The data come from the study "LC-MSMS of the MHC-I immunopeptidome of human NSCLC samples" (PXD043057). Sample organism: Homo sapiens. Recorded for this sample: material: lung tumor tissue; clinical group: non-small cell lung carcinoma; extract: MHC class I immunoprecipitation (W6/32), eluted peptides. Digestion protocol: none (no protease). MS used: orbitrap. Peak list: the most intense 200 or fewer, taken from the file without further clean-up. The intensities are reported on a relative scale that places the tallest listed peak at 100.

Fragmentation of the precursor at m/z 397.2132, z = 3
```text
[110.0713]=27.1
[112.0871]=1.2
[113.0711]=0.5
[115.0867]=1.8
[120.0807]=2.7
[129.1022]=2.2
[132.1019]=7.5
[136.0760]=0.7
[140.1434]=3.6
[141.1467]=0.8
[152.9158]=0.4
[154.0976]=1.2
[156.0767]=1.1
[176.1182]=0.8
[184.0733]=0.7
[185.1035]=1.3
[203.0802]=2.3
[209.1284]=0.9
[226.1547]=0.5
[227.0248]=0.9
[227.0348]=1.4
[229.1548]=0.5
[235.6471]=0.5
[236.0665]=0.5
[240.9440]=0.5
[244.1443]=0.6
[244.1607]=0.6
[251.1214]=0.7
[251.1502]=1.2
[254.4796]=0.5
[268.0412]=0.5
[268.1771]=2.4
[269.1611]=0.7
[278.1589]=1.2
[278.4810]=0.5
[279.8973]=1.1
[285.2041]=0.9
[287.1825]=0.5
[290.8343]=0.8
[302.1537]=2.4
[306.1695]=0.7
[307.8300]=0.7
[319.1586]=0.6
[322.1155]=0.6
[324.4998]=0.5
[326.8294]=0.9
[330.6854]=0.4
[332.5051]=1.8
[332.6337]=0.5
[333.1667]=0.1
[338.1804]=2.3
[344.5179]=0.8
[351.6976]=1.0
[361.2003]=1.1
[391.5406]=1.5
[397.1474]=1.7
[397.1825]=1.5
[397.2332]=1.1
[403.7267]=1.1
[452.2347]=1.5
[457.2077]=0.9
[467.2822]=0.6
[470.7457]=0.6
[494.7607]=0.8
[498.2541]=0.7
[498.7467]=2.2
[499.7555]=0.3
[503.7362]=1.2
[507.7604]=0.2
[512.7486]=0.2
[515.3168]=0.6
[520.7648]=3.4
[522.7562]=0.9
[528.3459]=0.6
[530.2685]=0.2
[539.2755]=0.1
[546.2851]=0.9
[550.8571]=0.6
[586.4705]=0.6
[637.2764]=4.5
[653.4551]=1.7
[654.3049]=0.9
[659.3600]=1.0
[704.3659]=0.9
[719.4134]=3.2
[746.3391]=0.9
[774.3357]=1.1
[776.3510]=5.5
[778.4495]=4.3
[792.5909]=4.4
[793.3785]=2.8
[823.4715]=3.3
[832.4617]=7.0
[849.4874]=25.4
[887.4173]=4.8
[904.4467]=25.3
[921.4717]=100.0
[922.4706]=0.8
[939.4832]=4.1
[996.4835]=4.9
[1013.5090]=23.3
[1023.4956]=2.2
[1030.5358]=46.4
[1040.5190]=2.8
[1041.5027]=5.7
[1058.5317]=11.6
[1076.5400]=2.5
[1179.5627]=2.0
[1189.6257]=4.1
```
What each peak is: b7 at 921.4717, a8 at 1030.5358, imm(H) at 110.0713, b7-NH3 at 904.4467, b8 at 1058.5317, y1 at 132.1019, b8-NH3 at 1041.5027, y7-H2O at 887.4173, precursor at 1189.6257, b8-H2O++ at 520.7648, b5 at 719.4134, b8-H2O at 1040.5190, imm(F) at 120.0807, b2-NH3 at 268.1771, b7-H2O++ at 452.2347, precursor-NH3+++ at 391.5406, imm(R-NH3) at 112.0871, y2-H2O at 251.1502, b6++ at 403.7267, b5-NH3++ at 351.6976, b4-NH3 at 546.2851, y8-NH3++ at 522.7562, b2 at 285.2041, b7 isotope at 922.4706, y2 at 269.1611
Peptide: KRFMRSDHL
Est. probability: 99%
Modified residues: none
Elemental formula: C51H84N18O13S
Mass error: -0.7 ppm
Share of listed intensity explained: 62%